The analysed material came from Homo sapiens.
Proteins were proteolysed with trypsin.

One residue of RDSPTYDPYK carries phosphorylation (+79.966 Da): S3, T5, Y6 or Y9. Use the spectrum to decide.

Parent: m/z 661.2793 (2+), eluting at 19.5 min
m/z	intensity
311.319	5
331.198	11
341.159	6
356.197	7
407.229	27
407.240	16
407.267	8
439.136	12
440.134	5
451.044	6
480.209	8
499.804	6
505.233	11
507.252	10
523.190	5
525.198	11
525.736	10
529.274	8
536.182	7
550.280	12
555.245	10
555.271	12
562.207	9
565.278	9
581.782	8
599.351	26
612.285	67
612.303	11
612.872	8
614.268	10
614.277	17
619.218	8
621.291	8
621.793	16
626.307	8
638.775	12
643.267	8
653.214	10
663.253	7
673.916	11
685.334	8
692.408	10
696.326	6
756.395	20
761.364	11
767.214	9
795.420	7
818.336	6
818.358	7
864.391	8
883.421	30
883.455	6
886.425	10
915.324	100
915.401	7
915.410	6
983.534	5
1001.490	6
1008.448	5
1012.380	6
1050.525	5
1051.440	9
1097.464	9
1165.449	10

The peptide is RDS(ph)PTYDPYK, with the modification on S3. The signal assigned to b3 at 439.136, b4 at 536.182 and y7 at 883.421 is compatible with S3 and not with T5. Judged by b3 at 439.136, b4 at 536.182 and y7 at 883.421, the fit is to S3 and not to Y6. Placement on S3 fits y3 at 407.229, y7 at 883.421 and b7 at 915.324; placement on Y9 does not.

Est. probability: 98%
Peak annotations: {"341.16": "b3-H3PO4", "407.23": "y3", "439.14": "b3", "505.23": "y4-NH3", "536.18": "b4", "612.29": "precursor-H3PO4^2", "619.22": "b5-H2O", "883.42": "y7", "915.32": "b7", "1012.38": "b8", "1165.45": "y9"}